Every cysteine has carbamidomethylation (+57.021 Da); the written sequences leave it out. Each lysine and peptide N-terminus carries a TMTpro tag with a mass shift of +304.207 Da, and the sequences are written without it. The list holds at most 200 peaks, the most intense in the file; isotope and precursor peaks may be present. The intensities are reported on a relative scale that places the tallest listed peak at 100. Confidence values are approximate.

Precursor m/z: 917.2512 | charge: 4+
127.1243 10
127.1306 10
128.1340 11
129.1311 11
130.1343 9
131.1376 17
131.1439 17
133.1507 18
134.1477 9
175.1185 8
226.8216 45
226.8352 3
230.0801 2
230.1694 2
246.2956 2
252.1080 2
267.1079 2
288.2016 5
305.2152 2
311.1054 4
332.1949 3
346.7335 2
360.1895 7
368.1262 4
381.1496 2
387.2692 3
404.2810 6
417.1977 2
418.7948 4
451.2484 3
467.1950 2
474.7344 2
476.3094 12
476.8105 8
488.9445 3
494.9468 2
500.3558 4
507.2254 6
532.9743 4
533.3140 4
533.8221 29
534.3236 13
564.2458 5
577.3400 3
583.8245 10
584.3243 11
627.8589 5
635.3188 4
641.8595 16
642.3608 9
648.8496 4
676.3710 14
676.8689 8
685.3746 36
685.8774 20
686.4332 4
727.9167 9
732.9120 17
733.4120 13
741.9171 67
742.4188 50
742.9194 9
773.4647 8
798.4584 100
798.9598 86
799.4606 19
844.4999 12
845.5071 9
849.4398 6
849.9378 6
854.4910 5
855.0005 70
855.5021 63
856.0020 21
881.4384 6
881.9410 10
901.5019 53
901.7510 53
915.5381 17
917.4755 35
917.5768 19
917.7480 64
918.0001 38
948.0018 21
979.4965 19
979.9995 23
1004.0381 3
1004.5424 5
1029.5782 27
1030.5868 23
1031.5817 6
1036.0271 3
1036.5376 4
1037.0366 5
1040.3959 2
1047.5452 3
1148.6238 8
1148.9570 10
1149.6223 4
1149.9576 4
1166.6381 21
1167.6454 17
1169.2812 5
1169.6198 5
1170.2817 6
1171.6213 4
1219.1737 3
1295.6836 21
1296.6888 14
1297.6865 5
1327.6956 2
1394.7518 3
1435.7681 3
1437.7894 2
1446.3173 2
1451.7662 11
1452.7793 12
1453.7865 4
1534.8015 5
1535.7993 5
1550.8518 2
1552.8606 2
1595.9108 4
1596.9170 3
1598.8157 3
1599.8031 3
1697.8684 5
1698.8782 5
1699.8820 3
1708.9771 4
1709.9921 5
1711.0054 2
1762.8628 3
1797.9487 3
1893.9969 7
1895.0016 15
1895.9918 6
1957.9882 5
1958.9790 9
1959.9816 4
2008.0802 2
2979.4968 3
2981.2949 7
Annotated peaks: 175.12: y1; 288.20: y2; 387.27: y3; 500.36: y4; 686.43: y5; 773.46: y6; 844.50: y7; 915.54: y8; 1029.58: y9; 1166.64: y10; 583.82: y10^2+; 1295.68: y11; 1394.75: y12; 1451.77: y13; 1598.82: y14; 881.44: y15^2+; 1957.99: y17; 979.50: y17^2+; 404.28: b1; 418.79: b2^2+; 476.31: b3^2+; 533.82: b4^2+; 577.34: b5^2+; 641.86: b6^2+; 685.37: b7^2+; 741.92: b8^2+; 1595.91: b9; 798.46: b9^2+; 855.00: b10^2+; 1148.62: y10-H2O; 1534.80: y14-CH4SO; 1697.87: y15-CH4SO; 849.44: y15-CH4SO^2+; 1894.00: y17-CH4SO; 676.37: b7-H2O^2+; 732.91: b8-H2O^2+; 252.11: HN internal; 267.11: EH internal; 311.11: YM[Oxidation] internal; 360.19: PVY internal; 368.13: YM[Oxidation]G internal; 381.15: EHN internal; 417.20: SESL internal; 467.20: VYM[Oxidation]G internal; 507.23: PVYM[Oxidation] internal; 564.25: PVYM[Oxidation]G internal; 305.22: intact tag; 127.12: reporter ion; 127.13: reporter ion; 128.13: reporter ion; 129.13: reporter ion; 130.13: reporter ion; 131.14: reporter ion; 131.14: reporter ion; 133.15: reporter ion; 134.15: reporter ion; 476.81: b3^2+ isotope; 534.32: b4^2+ isotope; 584.32: y10^2+ isotope; 642.36: b6^2+ isotope; 676.87: b7-H2O^2+ isotope; 685.88: b7^2+ isotope; 733.41: b8-H2O^2+ isotope; 742.42: b8^2+ isotope; 742.92: b8^2+ 2nd isotope; 798.96: b9^2+ isotope; 799.46: b9^2+ 2nd isotope; 845.51: y7 isotope; 849.94: y15-CH4SO^2+ isotope; 855.50: b10^2+ isotope; 856.00: b10^2+ 2nd isotope; 881.94: y15^2+ isotope; 980.00: y17^2+ isotope; 1030.59: y9 isotope; 1031.58: y9 2nd isotope; 1149.62: y10-H2O isotope; 1167.65: y10 isotope; 1296.69: y11 isotope; 1297.69: y11 2nd isotope; 1452.78: y13 isotope; 1453.79: y13 2nd isotope; 1535.80: y14-CH4SO isotope; 1596.92: b9 isotope; 1698.88: y15-CH4SO isotope; 1699.88: y15-CH4SO 2nd isotope; 1895.00: y17-CH4SO isotope; 1895.99: y17-CH4SO 2nd isotope; 1958.98: y17 isotope; 1959.98: y17 2nd isotope
Putative IDs:
1. VKDDSESLLLPVYM[Oxidation]GVEHNAASWLVLR [0.99]
Modifications: oxidation on M14 | Monoisotopic mass: 3664.9784 Da | Precursor mass error: -0.7 ppm | Share of listed intensity explained: 72% | Bond coverage: 25 of 26 | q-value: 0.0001 | From protein: Major outer membrane protein (Bd0427, Q6MQN4) | Protein positions: 259-285 | Organism: Bdellovibrio bacteriovorus | Observed mass: 3664.976 Da | Order not fixed by the main ion series: P11-V12

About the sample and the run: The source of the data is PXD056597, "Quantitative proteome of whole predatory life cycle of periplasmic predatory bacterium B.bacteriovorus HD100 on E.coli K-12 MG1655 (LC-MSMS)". This one is from Bdellovibrio bacteriovorus HD100. Sample details: strain: HD100 and K-12 MG1655; material: cell pellet; genotype: wild type; medium: Ca/HEPES buffer. Digestion was done with trypsin. Instrument for these spectra: Orbitrap Fusion Lumos.